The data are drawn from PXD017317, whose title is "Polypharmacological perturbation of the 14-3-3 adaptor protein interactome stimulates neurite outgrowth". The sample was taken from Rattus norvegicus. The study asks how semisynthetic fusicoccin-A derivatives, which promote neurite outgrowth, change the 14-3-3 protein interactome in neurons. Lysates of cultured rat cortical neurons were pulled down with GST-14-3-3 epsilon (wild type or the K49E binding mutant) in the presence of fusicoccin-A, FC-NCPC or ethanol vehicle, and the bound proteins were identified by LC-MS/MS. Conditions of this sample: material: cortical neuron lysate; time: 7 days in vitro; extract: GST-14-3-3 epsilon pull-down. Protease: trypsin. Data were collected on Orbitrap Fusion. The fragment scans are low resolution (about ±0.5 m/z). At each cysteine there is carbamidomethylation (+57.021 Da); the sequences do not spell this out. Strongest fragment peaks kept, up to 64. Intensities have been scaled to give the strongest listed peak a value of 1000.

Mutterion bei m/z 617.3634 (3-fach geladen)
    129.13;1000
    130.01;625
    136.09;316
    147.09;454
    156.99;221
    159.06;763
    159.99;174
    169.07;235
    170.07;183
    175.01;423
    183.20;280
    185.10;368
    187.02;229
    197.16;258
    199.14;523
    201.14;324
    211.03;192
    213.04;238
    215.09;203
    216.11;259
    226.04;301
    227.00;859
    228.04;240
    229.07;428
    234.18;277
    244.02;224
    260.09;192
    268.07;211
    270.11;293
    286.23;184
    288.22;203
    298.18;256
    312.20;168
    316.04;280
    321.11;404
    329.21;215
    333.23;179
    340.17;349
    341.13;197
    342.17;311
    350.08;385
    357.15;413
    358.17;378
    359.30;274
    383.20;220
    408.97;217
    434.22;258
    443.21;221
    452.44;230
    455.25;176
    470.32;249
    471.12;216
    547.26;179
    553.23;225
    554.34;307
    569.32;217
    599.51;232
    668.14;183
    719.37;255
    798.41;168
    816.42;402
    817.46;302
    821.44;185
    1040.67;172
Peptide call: KDLLVQLSHPATLISSK (very high, 99%)
Mods: none | Elemental formula: C83H144N22O25 | Theoretical neutral mass: 1849.0673 Da | Precursor mass error: +0.6 ppm | Explained intensity: 30% | Source protein: TBC1 domain family member 25 (Tbc1d25, B1WBS1) | Position in protein: 521-537 | Taxon: Rattus norvegicus | Residues the ladder does not order: K1-D2, Q6-L7, S8-H9, A11-T12
Assignments: y1 +K 147.09; y2 +S 234.18; y3 +S 321.11; y4 +I 434.22; y5 +L 547.26; y7 +AT 719.37; y8 +P 816.42; y8(2+) 408.97; y10 +SH 1040.67; b2 +KD 244.02; b3 +L 357.15; b4 +L 470.32; b5 +V 569.32; y1-H2O 129.13; y8-H2O 798.41; b2-H2O 226.04; a3 329.21; a2 or y2-H2O 216.11